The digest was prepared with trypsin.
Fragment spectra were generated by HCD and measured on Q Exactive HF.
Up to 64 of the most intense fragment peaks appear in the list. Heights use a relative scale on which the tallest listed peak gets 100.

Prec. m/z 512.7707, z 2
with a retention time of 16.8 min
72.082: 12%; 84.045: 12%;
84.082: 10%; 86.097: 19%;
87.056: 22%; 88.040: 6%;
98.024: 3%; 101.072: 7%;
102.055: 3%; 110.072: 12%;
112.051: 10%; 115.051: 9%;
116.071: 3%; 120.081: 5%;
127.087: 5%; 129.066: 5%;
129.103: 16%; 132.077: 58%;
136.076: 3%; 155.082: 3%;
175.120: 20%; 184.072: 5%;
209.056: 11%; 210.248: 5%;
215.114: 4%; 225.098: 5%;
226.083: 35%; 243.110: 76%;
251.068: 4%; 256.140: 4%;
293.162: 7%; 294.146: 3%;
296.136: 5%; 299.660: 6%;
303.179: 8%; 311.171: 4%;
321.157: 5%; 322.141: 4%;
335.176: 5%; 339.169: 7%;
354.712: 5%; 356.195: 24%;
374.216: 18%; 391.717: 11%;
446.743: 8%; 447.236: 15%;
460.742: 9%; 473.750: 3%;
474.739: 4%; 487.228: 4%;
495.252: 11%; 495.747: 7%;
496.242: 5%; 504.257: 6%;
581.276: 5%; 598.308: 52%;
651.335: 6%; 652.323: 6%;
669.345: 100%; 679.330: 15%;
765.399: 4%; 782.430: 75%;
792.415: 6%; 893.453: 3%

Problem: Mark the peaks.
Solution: 175.120: y1, 303.179: y2, 374.216: y3, 256.140: y4++, 598.308: y5, 299.660: y5++, 669.345: y6, 335.176: y6++, 782.430: y7, 391.717: y7++, 243.110: b2, 356.195: b3, 581.276: y5-NH3, 651.335: y6-H2O, 652.323: y6-NH3, 765.399: y7-NH3, 446.743: y8-H2O++, 447.236: y8-NH3++, 225.098: b2-H2O, 226.083: b2-NH3, 339.169: b3-NH3, 87.056: a1, 215.114: a2, 504.257: precursor-NH3++, 296.136: internal-ASH, 84.045: immonium Q-NH3, 86.097: immonium L/I, 101.072: immonium Q, 110.072: immonium H

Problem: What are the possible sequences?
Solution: NQLASHAQR - 99%

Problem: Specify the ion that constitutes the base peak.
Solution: m/z 669.345 is identified as y6, representing the last 6 residues (ASHAQR), charge 1+.